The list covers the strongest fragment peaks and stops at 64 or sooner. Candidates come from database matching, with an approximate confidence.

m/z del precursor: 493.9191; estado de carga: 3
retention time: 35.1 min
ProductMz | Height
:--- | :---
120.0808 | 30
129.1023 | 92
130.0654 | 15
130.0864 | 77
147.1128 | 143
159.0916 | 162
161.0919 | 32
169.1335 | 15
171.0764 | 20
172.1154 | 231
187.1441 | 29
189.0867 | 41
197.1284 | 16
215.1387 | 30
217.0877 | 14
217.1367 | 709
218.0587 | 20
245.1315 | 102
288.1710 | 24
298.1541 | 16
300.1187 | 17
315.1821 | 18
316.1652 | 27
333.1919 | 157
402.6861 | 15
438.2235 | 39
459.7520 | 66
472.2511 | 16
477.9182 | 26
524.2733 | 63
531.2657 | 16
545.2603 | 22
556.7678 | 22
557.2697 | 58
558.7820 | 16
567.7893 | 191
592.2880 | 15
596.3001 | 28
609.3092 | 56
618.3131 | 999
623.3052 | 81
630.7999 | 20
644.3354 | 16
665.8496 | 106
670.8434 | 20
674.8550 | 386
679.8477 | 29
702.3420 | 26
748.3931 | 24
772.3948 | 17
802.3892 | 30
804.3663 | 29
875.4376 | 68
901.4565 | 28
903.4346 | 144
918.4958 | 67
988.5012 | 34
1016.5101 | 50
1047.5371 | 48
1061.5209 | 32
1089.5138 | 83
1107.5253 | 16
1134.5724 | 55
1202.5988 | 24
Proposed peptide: MLTSEGLRC[Carbamidomethyl]VWK, 99%
Modified residues: carbamidomethylation on C9; Formula: C64H106N18O18S2; Mass error: -1.3 ppm; Bonds covered: 9 of 11; Order not shown by the fragments: G6-L7, C9-V10
Fragment annotation: 129.10: y_1-H2O, 130.09: y_1-NH3, 147.11: y_1, 159.09: imm W, 161.09: int. TS-CO, 171.08: int. TS-H2O, 187.14: int. LT-CO, 189.09: int. TS, 197.13: int. LT-H2O, 215.14: int. LT, 217.14: a_2, 245.13: b_2, 315.18: y_2-H2O, 316.17: y_2-NH3, 333.19: y_2, 459.75: y_7^2+, 524.27: y_8^2+, 558.78: y_9-H2O^2+, 567.79: y_9^2+, 592.29: y_4, 609.31: y_10-H2O^2+, 618.31: y_10^2+, 665.85: y_11-H2O^2+, 674.86: y_11^2+, 748.39: y_5, 918.50: y_7, 1047.54: y_8, 1134.57: y_9

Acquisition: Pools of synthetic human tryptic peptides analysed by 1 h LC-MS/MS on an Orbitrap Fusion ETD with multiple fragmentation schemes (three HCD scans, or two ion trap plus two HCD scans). Sample conditions: run type: standard. Fragmentation type: HCD. Origin: chemical peptide synthesis.